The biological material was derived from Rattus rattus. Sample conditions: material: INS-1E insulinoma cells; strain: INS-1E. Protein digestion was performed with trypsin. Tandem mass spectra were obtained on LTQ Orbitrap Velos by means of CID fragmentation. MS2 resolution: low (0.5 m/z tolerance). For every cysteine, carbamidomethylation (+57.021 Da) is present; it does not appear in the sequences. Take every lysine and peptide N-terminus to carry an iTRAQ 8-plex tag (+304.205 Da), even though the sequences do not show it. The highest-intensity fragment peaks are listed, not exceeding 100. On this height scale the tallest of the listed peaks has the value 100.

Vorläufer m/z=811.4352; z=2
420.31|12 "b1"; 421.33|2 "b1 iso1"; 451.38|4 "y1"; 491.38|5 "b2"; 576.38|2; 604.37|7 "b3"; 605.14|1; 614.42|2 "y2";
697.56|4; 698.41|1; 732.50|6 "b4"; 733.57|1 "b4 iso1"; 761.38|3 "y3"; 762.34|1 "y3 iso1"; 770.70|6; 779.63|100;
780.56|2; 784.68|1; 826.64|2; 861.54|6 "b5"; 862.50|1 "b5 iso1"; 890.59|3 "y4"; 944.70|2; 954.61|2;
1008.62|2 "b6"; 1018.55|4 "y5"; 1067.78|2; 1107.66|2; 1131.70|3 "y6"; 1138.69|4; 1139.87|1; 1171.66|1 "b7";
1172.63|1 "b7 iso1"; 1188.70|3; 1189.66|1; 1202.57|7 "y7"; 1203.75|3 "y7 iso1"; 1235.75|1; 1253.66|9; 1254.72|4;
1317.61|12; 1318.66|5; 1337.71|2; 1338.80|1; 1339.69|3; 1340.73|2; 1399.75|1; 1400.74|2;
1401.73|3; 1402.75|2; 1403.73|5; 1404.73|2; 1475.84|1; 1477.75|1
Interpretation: DALQEM(ox)YK (99%)
Theoretical neutral mass: 1620.8643 Da | Mass error: -5.2 ppm | Explained intensity: 28% | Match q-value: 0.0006 | From protein: 1-acylglycerol-3-phosphate O-acyltransferase 3 (Predicted), isoform CRA_b (Agpat3, A6JK33) | Measured neutral mass: 1620.856 Da | Residues whose order the peaks leave open: none